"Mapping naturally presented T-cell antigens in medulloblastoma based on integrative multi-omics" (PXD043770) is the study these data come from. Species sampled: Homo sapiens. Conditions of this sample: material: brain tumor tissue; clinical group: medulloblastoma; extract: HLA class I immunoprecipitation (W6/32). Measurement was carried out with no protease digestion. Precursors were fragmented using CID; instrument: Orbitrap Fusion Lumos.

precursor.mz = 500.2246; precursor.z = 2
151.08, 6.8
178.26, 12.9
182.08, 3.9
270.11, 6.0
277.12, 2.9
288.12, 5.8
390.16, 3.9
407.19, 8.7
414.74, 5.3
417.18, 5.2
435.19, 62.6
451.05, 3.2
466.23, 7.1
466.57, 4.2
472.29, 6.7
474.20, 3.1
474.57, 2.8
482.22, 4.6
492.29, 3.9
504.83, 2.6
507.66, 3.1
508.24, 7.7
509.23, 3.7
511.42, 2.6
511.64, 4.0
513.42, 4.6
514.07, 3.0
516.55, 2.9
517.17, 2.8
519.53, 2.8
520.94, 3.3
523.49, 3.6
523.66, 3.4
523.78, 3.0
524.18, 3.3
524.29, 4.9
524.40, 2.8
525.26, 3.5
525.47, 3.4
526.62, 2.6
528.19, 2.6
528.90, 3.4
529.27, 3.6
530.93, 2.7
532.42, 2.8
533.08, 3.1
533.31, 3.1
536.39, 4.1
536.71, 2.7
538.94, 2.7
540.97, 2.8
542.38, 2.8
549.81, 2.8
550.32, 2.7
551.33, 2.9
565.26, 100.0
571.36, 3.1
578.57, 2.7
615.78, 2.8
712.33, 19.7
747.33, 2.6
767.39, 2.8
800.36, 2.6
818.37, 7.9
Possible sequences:
1) GTEFGPGTAY [99%]
Mods: none
Formula: C45H62N10O16
Theoretical neutral mass: 998.4345 Da
Precursor error: +0.1 ppm
Backbone bonds with an ion: 5 of 9
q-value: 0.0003
Protein: Endophilin-B1 (SH3GLB1, Q9Y371)
Organism: Homo sapiens
Observed mass: 998.435 Da
Residues the ladder does not order: G1-E3, P6-T8
What each peak is: 182.08 -> y1 | 270.11 -> b3-H2O | 277.12 -> int EF | 288.12 -> b3 | 407.19 -> a4 | 417.18 -> b4-H2O | 435.19 -> b4 | 474.20 -> b5-H2O | 508.24 -> y5 | 565.26 -> y6 | 712.33 -> y7 | 747.33 -> b8 | 800.36 -> b9-H2O | 818.37 -> b9